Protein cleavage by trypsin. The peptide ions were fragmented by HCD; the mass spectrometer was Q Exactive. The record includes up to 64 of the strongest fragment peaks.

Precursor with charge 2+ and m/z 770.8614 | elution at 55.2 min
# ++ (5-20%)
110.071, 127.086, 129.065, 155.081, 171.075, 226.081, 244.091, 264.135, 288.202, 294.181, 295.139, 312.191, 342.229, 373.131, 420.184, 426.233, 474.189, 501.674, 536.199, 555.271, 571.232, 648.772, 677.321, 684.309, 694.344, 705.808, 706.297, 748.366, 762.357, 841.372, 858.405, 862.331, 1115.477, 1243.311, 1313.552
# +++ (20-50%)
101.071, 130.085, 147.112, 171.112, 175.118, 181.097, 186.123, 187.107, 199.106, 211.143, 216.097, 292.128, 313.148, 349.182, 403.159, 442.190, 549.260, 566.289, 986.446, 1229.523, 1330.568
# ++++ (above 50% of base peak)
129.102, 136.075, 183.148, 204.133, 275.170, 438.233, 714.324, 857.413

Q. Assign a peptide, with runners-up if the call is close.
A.
#1 LPTNEEYQQYAGK - very high, 99%

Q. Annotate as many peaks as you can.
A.
101.071,imm Q
129.065,int AG
129.102,y1-H2O
130.085,y1-NH3
136.075,imm Y
147.112,y1
171.112,int PT-CO
181.097,int PT-H2O
183.148,a2
186.123,y2-H2O
187.107,y2-NH3
199.106,int PT
204.133,y2
211.143,b2
216.097,int TN
226.081,int NE-H2O
244.091,int NE
264.135,int YQ-CO
275.170,y3
292.128,int YQ
294.181,b3-H2O
295.139,int PTN-H2O
312.191,b3
313.148,int PTN
373.131,int NEE
420.184,int YQQ
426.233,b4
438.233,y4
442.190,int PTNE
536.199,int NEEY
549.260,y5-NH3
555.271,b5
566.289,y5
571.232,int PTNEE
677.321,y6-NH3
684.309,b6
694.344,y6
705.808,y12-NH3++
714.324,y12++
762.357,parent-NH3++
857.413,y7
986.446,y8
1115.477,y9
1229.523,y10
1313.552,y11-NH3
1330.568,y11